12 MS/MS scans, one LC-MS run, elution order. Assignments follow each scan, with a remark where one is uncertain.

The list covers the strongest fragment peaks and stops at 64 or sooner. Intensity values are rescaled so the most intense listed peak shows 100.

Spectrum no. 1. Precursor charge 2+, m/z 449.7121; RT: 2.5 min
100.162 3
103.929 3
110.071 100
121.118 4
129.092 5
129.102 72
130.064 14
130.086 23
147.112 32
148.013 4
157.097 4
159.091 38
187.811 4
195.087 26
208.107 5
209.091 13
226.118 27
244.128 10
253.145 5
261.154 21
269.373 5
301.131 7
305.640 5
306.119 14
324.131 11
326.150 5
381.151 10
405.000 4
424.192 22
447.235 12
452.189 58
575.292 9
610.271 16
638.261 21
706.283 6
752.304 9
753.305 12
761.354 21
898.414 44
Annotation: 147.112: y1 +K, 261.154: y2 +N, 447.235: y3 +W, 575.292: y5 +GA, 761.354: y7 +GE, 195.087: b2 +HG, 324.131: b3 +E, 381.151: b4 +G, 452.189: b5 +A, 638.261: b6 +W, 752.304: b7 +N, 129.102: y1-H2O, 130.086: y1-NH3, 244.128: y2-NH3, 306.119: b3-H2O, 424.192: a5, 610.271: a6, 898.414: p, 301.131: WN internal, 110.071: Imm-H, 159.091: Imm-W
Sequence: HGEGAWNK
Probability correct: 0.99
Mods: none
Precursor error: +0.4 ppm
Precursor neutral mass: 897.410 Da

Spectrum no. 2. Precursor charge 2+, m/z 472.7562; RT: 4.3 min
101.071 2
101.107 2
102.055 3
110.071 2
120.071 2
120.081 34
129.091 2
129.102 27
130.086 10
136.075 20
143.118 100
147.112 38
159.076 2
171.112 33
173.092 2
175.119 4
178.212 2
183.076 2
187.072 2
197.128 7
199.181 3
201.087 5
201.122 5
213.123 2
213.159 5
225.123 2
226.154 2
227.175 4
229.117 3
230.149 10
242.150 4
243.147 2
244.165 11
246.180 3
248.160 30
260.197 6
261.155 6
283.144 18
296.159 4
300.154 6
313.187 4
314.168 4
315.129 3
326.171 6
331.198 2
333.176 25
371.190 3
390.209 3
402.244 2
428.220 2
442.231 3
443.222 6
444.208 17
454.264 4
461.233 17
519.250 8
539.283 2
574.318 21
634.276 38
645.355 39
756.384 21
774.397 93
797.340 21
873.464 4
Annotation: 147.112: y1 +K, 333.176: y3 +GE, 461.233: y4 +Q, 574.318: y5 +L, 645.355: y6 +A, 774.397: y7 +E, 873.464: y8 +V, 171.112: b2 +AV, 300.154: b3 +E, 371.190: b4 +A, 129.102: y1-H2O, 130.086: y1-NH3, 443.222: y4-H2O, 444.208: y4-NH3, 756.384: y7-H2O, 143.118: a2, 159.076: GE-CO internal, 173.092: EA-CO internal, 183.076: EA-H2O internal, 187.072: GE internal, 201.087: EA internal, 201.122: VE-CO internal, 229.117: VE internal, 242.150: LQ internal, 296.159: EAL-H2O internal, 313.187: ALQ internal, 314.168: EAL internal, 315.129: QGE internal, 442.231: EALQ internal, 101.071: Imm-Q, 101.107: Imm-K, 102.055: Imm-E
Sequence: AVEALQGEK
Probability correct: 0.99
Mods: none
Precursor error: +0.4 ppm
Precursor neutral mass: 943.498 Da

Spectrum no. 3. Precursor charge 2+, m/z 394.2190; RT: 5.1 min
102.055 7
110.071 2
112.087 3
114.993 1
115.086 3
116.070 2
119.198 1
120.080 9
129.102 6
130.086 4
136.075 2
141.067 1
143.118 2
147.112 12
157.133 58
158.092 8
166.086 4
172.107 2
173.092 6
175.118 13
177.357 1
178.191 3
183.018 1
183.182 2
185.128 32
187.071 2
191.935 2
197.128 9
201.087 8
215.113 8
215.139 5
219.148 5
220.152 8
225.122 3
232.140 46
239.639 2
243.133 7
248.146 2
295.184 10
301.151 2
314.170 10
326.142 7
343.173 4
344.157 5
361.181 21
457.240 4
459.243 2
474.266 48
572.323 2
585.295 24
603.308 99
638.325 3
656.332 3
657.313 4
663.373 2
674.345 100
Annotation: 175.118: y1 +R, 232.140: y2 +G, 361.181: y3 +E, 474.266: y4 +L, 603.308: y5 +E, 674.345: y6 +A, 185.128: b2 +LA, 314.170: b3 +E, 158.092: y1-NH3, 215.113: y2-NH3, 343.173: y3-H2O, 344.157: y3-NH3, 457.240: y4-NH3, 585.295: y5-H2O, 656.332: y6-H2O, 657.313: y6-NH3, 157.133: a2, 173.092: AE-CO internal, 187.071: EG internal, 201.087: AE internal, 215.139: EL-CO internal, 225.122: EL-H2O internal, 243.133: EL internal, 102.055: Imm-E, 112.087: Imm-R-NH3
Sequence: LAELEGR
Probability correct: 0.80
Runners-up: IAELEGR 0.20
Precursor neutral mass: 786.423 Da

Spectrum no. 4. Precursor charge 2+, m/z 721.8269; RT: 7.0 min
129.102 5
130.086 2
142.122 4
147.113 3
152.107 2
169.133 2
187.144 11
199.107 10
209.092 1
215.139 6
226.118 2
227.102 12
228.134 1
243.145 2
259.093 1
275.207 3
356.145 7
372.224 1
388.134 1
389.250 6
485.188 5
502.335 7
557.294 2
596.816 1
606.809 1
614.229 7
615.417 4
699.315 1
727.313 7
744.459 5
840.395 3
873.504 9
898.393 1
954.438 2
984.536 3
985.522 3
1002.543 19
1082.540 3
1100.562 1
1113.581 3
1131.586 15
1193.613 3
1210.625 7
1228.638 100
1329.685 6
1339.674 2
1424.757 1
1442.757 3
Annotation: 147.113: y1 +K, 898.393: y7, 228.134: b2 +LN, 129.102: y1-H2O, 130.086: y1-NH3
Sequence: LNSTEYGELC(+57.02)EK
Probability correct: 0.90
Mods: carbamidomethylation on C10
Precursor error: -0.2 ppm
Precursor neutral mass: 1441.639 Da

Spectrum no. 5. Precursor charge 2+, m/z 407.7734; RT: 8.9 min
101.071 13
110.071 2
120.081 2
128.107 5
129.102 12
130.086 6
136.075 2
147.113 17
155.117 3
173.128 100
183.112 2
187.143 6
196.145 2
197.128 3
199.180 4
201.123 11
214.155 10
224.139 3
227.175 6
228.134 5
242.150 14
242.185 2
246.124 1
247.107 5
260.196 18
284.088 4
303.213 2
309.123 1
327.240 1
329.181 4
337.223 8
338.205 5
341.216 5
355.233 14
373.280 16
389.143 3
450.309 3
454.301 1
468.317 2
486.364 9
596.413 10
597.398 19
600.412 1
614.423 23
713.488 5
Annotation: 147.113: y1 +K, 260.196: y2 +L, 373.280: y3 +L, 486.364: y4 +I, 614.423: y5 +Q, 201.123: b2 +SL, 329.181: b3 +Q, 129.102: y1-H2O, 130.086: y1-NH3, 242.185: y2-H2O, 597.398: y5-NH3, 183.112: b2-H2O, 173.128: a2, 199.180: IL-CO internal, 214.155: LQ-CO internal, 227.175: IL internal, 242.150: LQ internal, 355.233: LQI internal, 468.317: LQIL internal, 101.071: Imm-Q
Sequence: SLQILLK
Probability correct: 0.25
Runners-up: SIQILIK 0.25; SLQLLIK 0.25; SIQLLLK 0.25
Precursor neutral mass: 813.532 Da

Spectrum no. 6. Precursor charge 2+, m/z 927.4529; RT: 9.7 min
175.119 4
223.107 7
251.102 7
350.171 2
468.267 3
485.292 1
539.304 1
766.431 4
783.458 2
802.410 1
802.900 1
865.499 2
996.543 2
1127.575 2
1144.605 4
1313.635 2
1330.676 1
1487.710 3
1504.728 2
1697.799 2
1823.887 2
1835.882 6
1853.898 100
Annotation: 175.119: y1 +R, 485.292: y4 +PGR, 783.458: y8, 1144.605: y11 +MMV, 1330.676: y13 +GE, 1504.728: y15 +SS, 802.410: y16^2 +V, 251.102: b2 +SY, 350.171: b3 +V, 468.267: y4-NH3, 539.304: y5-NH3, 766.431: y8-NH3, 865.499: y9-NH3, 996.543: y10-NH3, 1127.575: y11-NH3, 1313.635: y13-NH3, 1487.710: y15-NH3, 223.107: a2, 1853.898: p
Sequence: SYVSSGEMMVGGLAPGRR
Probability correct: 0.90
Mods: none
Precursor error: -0.6 ppm
Precursor neutral mass: 1852.891 Da

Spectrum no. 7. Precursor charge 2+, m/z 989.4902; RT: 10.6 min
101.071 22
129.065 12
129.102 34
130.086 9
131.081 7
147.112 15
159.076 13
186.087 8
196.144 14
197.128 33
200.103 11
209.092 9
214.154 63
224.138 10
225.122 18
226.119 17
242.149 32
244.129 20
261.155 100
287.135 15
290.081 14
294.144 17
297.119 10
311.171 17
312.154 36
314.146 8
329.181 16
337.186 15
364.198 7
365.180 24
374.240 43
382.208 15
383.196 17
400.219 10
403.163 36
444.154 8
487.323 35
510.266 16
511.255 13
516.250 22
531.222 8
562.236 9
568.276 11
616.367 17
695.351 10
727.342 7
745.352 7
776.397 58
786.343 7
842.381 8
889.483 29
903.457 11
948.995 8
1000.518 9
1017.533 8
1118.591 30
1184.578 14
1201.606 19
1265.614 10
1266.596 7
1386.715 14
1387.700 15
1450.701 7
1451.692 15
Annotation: 147.112: y1 +K, 261.155: y2 +N, 374.240: y3 +I, 487.323: y4 +L, 616.367: y5 +E, 776.397: y6 +C(+57.02), 889.483: y7 +L, 1017.533: y8 +Q, 1118.591: y9 +T, 1265.614: y10 +M(+15.99), 1450.701: y12 +GQ, 242.149: b2 +QL, 329.181: b3 +S, 400.219: b4 +A, 129.102: y1-H2O, 130.086: y1-NH3, 244.129: y2-NH3, 1000.518: y8-NH3, 224.138: b2-H2O, 225.122: b2-NH3, 311.171: b3-H2O, 312.154: b3-NH3, 382.208: b4-H2O, 383.196: b4-NH3, 510.266: b5-H2O, 511.255: b5-NH3, 568.276: b6-NH3, 695.351: b7-H2O, 842.381: b8-H2O, 1184.578: b11-H2O, 101.071: a1, 214.154: a2, 131.081: SA-CO internal, 159.076: SA internal, 186.087: QG internal, 200.103: AQ internal, 287.135: SAQ internal, 290.081: C(+57.02)E internal, 314.146: QGQ internal, 403.163: LC(+57.02)E internal, 516.250: LC(+57.02)EL internal, 531.222: QLC(+57.02)E internal
Sequence: QLSAQGQM(+15.99)TQLC(+57.02)ELINK
Probability correct: 0.99
Mods: oxidation on M8 and carbamidomethylation on C12
Precursor error: -0.1 ppm
Precursor neutral mass: 1976.966 Da

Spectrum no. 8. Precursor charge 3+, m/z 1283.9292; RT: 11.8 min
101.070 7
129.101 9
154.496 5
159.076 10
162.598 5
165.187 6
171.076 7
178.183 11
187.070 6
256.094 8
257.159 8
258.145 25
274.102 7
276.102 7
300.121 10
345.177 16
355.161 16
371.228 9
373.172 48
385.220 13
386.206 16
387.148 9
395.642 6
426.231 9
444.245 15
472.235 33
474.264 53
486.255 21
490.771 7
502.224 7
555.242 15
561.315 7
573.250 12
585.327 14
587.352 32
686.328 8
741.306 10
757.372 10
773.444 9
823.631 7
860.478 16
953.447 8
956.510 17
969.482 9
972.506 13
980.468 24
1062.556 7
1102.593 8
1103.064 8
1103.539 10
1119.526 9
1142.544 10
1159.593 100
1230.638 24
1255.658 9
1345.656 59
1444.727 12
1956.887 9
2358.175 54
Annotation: 474.264: y4, 587.352: y5 +I, 773.444: y7 +SV, 860.478: y8 +S, 1062.556: y10 +SD, 1159.593: y11 +P, 1230.638: y12 +A, 1345.656: y13 +D, 1444.727: y14 +V, 373.172: b4, 472.235: b5 +V, 585.327: b6 +I, 956.510: b9 +LEE, 1142.544: b11 +GE, 1255.658: b12 +L, 129.101: y1-H2O, 257.159: y2-H2O, 258.145: y2-NH3, 385.220: y3-H2O, 386.206: y3-NH3, 355.161: b4-H2O, 345.177: a4, 444.245: a5, 159.076: TG internal, 187.070: EG internal, 256.094: DTG-H2O internal, 274.102: DTG internal, 276.102: M(+15.99)Q internal, 300.121: PSD internal, 371.228: ELK internal, 387.148: PSDS internal, 486.255: ELKD internal, 573.250: PSDSSV internal, 101.070: Imm-Q
Sequence: VDTGVILEEGELKDDGEDSEM(+15.99)QVDAPSDSSVIAQQK
Probability correct: 0.90
Mods: oxidation on M21
Precursor error: +0.6 ppm
Precursor neutral mass: 3848.766 Da

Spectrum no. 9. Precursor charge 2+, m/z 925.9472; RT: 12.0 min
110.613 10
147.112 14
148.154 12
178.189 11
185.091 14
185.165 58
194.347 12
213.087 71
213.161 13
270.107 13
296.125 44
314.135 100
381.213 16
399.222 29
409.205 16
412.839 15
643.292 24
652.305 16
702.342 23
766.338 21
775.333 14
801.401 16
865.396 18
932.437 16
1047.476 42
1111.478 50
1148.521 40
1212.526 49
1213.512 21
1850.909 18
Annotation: 147.112: y1 +K, 652.305: y5, 766.338: y6 +N, 865.396: y7 +V, 1111.478: y9 +DM, 1212.526: y10 +T, 213.161: b2 +VI, 702.342: y6-CH4SO, 1047.476: y9-CH4SO, 1148.521: y10-CH4SO, 185.165: a2, 296.125: PDT-H2O internal, 314.135: PDT internal, 643.292: PDTLTD internal
Sequence: VIPDTLTDMVNQM(+15.99)TEK
Probability correct: 0.90
Mods: oxidation on M13
Precursor error: -0.2 ppm
Precursor neutral mass: 1849.880 Da

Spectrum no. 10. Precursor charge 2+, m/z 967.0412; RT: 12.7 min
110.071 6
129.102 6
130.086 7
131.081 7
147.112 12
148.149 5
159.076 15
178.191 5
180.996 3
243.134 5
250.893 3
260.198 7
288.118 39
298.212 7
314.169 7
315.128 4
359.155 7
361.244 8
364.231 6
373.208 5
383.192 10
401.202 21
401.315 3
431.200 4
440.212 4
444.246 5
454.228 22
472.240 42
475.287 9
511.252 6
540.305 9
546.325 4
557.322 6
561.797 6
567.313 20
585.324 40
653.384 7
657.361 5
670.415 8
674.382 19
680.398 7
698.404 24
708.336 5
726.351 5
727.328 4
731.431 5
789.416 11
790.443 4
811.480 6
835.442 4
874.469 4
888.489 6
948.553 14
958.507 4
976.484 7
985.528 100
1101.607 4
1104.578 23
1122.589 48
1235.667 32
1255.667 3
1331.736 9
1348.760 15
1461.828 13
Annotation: 147.112: y1 +K, 260.198: y2 +L, 361.244: y3 +T, 475.287: y4 +N, 546.325: y5 +A, 674.382: y6 +Q, 789.416: y7 +D, 888.489: y8 +V, 985.528: y9 +P, 1122.589: y10 +H, 561.797: y10^2, 1235.667: y11 +L, 1348.760: y12 +L, 1461.828: y13 +L, 731.431: y13^2, 159.076: b2 +SA, 288.118: b3 +E, 401.202: b4 +L, 472.240: b5 +A, 585.324: b6 +L, 698.404: b7 +L, 811.480: b8 +L, 948.553: b9 +H, 129.102: y1-H2O, 130.086: y1-NH3, 657.361: y6-NH3, 1104.578: y10-H2O, 1331.736: y12-NH3, 383.192: b4-H2O, 454.228: b5-H2O, 567.313: b6-H2O, 680.398: b7-H2O, 131.081: a2, 373.208: a4, 444.246: a5, 670.415: a7, 243.134: EL internal, 298.212: LAL internal, 314.169: AEL internal, 315.128: DQA internal, 364.231: LLH internal, 440.212: PVDQ internal, 511.252: PVDQA internal, 110.071: Imm-H
Sequence: SAELALLLHPVDQANTLK
Probability correct: 0.99
Mods: none
Precursor error: -0.1 ppm
Precursor neutral mass: 1932.068 Da

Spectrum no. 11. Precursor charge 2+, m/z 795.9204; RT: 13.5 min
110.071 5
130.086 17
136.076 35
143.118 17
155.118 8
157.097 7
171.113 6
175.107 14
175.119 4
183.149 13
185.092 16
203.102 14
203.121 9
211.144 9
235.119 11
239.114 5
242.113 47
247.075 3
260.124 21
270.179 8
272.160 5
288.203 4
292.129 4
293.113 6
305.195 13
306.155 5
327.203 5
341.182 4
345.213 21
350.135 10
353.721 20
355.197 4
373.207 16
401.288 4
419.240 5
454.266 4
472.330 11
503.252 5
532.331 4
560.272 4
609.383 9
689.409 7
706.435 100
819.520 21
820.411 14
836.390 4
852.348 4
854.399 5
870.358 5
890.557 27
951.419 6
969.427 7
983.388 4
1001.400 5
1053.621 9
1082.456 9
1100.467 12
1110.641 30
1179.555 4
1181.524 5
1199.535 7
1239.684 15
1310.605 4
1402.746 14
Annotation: 175.119: y1 +R, 288.203: y2 +L, 820.411: y6, 260.124: b3 +ATS, 242.113: b3-H2O, 341.182: b4-H2O, 454.266: b5-H2O
Sequence: ATSVLLADPC(+57.02)FQLR
Probability correct: 0.90
Mods: carbamidomethylation on C10
Precursor error: +1.7 ppm
Precursor neutral mass: 1589.826 Da

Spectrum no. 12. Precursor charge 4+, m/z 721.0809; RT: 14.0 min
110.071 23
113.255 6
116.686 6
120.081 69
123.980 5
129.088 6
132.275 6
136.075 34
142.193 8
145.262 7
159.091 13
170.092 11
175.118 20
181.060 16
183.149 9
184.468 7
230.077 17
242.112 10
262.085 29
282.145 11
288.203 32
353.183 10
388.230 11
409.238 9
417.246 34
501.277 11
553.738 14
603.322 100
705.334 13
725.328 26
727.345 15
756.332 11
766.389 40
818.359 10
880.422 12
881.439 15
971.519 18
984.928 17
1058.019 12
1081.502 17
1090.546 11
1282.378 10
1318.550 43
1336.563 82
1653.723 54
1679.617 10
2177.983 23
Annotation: 175.118: y1 +R, 288.203: y2 +L, 417.246: y3 +E, 603.322: y4 +W, 766.389: y5 +Y, 880.422: y6 +N, 1081.502: y8 +SN, 553.738: b9^2, 1336.563: b11 +TE, 725.328: b12^2 +I, 1653.723: b14 +FG, 1318.550: b11-H2O, 818.359: b14-H2O^2, 110.071: Imm-H, 120.081: Imm-F, 136.075: Imm-Y, 159.091: Imm-W
Sequence: EDSHC(+57.02)NIIHTEIFGFSNNYWELR
Probability correct: 0.99
Mods: carbamidomethylation on C5
Precursor error: +0.7 ppm
Precursor neutral mass: 2880.294 Da

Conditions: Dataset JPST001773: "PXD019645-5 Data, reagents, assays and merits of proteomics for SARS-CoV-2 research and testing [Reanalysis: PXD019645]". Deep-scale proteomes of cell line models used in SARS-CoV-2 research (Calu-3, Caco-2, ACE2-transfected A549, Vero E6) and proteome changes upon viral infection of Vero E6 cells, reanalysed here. Cell lysate digested and fractionated offline (about 48 fractions); fractions analysed by LC-MS/MS on an Orbitrap Fusion Lumos, processed with MaxQuant. Proteins were digested with trypsin. Instrument = Orbitrap Fusion Lumos.